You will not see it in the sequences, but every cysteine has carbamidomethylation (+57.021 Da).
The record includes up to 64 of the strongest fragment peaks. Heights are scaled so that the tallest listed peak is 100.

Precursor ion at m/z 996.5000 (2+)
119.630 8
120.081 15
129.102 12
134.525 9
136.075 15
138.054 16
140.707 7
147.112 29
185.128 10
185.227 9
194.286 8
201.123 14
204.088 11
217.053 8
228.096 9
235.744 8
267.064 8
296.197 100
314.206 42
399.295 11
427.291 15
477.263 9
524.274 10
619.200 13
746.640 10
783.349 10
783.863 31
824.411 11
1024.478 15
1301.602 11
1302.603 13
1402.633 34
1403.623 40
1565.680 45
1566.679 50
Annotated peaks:
  147.112 y(1)
  524.274 y(4)
  824.411 y(7)
  1024.478 y(9)
  1301.602 y(11)
  1402.633 y(12)
  783.349 y(13) 2+
  201.123 b(2)
  314.206 b(3)
  427.291 b(4)
  129.102 y(1)-H2O
  296.197 b(3)-H2O
  783.863 b(14)-NH3 2+
  399.295 a(4)
  136.075 immonium Y
  1302.603 y(11) M+1
Possible sequences:
* ISLIYTNYEAGKDDYVK (99%)
PTMs: none; Mass error: -1.7 ppm; Intensity explained: 56%; Bond coverage: 9 of 16; Neutral mass: 1990.985 Da

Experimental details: The biological source of the sample is Homo sapiens. Sample details: material: formalin-fixed paraffin-embedded tumor tissue; clinical group: diffuse large B-cell lymphoma; mixed: patient tumor and super-SILAC cell line standard; extract: tryptic peptides, strong anion exchange fractionation. Fragmentation mode: HCD.